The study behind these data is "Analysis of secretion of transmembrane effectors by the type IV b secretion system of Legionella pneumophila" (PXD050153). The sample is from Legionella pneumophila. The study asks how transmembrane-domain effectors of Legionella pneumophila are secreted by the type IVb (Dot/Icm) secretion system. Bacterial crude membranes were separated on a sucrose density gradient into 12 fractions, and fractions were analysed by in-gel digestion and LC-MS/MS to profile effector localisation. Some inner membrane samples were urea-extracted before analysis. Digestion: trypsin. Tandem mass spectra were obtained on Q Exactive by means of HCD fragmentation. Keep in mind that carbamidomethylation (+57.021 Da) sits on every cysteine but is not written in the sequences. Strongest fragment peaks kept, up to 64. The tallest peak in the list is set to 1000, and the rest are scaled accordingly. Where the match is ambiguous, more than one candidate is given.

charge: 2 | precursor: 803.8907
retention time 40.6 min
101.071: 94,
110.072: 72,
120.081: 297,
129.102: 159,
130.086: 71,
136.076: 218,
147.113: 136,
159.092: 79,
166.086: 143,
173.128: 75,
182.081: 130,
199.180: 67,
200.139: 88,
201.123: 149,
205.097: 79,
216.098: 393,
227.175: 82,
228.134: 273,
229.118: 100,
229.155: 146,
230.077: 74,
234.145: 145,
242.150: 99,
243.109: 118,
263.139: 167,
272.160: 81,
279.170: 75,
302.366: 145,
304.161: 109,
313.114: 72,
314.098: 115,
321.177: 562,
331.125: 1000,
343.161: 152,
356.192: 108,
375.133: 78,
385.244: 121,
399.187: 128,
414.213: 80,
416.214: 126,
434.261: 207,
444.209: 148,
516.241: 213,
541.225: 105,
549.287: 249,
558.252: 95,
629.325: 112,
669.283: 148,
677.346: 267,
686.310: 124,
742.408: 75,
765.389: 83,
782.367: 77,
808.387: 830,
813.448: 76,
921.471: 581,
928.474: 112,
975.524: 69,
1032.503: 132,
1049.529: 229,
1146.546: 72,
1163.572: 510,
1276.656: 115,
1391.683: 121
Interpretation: TNDLNQIMQDISSK, 0.99
Monoisotopic mass: 1605.7668 Da
Error: +0.0 ppm
Residues whose order the peaks leave open: T1-N2
Identified fragments:
147.113 → y1+
234.145 → y2+
321.177 → y3+
434.261 → y4+
549.287 → y5+
677.346 → y6+
808.387 → y7+
921.471 → y8+
1049.529 → y9+
1163.572 → y10+
1276.656 → y11+
1391.683 → y12+
216.098 → b2+
331.125 → b3+
444.209 → b4+
558.252 → b5+
686.310 → b6+
129.102 → y1-H2O+
130.086 → y1-NH3+
1032.503 → y9-NH3+
1146.546 → y10-NH3+
313.114 → b3-H2O+
314.098 → b3-NH3+
541.225 → b5-NH3+
669.283 → b6-NH3+
782.367 → b7-NH3+
416.214 → a4+
173.128 → internal IS-CO
200.139 → internal LN-CO
201.123 → internal IS
228.134 → internal LN
229.118 → internal DL
230.077 → internal ND
242.150 → internal QI
243.109 → internal NQ
343.161 → internal NDL
356.192 → internal LNQ
375.133 → internal MQD
101.071 → imm(Q)